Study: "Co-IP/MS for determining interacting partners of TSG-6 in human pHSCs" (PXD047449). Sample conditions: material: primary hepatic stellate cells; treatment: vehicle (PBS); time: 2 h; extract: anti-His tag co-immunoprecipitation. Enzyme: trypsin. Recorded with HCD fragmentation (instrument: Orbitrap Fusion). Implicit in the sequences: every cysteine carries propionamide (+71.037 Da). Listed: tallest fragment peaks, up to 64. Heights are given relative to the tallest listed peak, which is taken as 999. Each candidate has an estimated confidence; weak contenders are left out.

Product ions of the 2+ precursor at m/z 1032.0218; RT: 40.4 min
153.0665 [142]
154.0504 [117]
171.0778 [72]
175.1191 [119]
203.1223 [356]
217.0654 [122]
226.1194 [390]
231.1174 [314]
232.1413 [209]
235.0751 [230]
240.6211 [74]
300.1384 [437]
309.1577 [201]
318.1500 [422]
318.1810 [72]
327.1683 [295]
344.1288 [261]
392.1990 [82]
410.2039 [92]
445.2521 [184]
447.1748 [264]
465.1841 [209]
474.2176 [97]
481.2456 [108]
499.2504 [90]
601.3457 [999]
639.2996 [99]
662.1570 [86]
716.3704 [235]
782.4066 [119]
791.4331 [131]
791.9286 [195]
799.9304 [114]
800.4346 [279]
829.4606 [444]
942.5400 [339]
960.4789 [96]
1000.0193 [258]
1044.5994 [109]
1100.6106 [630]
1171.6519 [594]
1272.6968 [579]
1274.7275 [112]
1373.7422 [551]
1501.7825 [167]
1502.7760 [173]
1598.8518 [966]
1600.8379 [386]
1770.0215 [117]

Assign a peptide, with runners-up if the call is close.
MVSM[Oxidation]PQTTAGTILDGVNVGR
Certainty: very strong

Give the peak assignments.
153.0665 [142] [n/a]
154.0504 [117] [n/a]
171.0778 [72] [n/a]
175.1191 [119] [y1]
203.1223 [356] [a2]
217.0654 [122] [internal SM[Oxidation]-H2O]
226.1194 [390] [internal PQ]
231.1174 [314] [b2]
232.1413 [209] [y2]
235.0751 [230] [internal SM[Oxidation]]
240.6211 [74] [n/a]
300.1384 [437] [b3-H2O]
309.1577 [201] [internal PQT-H2O]
318.1500 [422] [b3]
318.1810 [72] [n/a]
327.1683 [295] [internal PQT]
344.1288 [261] [n/a]
392.1990 [82] [n/a]
410.2039 [92] [n/a]
445.2521 [184] [y4]
447.1748 [264] [b4-H2O]
465.1841 [209] [b4]
474.2176 [97] [n/a]
481.2456 [108] [n/a]
499.2504 [90] [internal PQTTA]
601.3457 [999] [y6]
639.2996 [99] [n/a]
662.1570 [86] [n/a]
716.3704 [235] [y7]
782.4066 [119] [n/a]
791.4331 [131] [n/a]
791.9286 [195] [n/a]
799.9304 [114] [y16 2+]
800.4346 [279] [n/a]
829.4606 [444] [y8]
942.5400 [339] [y9]
960.4789 [96] [n/a]
1000.0193 [258] [p-CH4SO 2+]
1044.5994 [109] [n/a]
1100.6106 [630] [y11]
1171.6519 [594] [y12]
1272.6968 [579] [y13]
1274.7275 [112] [n/a]
1373.7422 [551] [y14]
1501.7825 [167] [y15]
1502.7760 [173] [y15 iso1]
1598.8518 [966] [y16]
1600.8379 [386] [n/a]
1770.0215 [117] [n/a]

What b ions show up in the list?
b2, b3 and b4.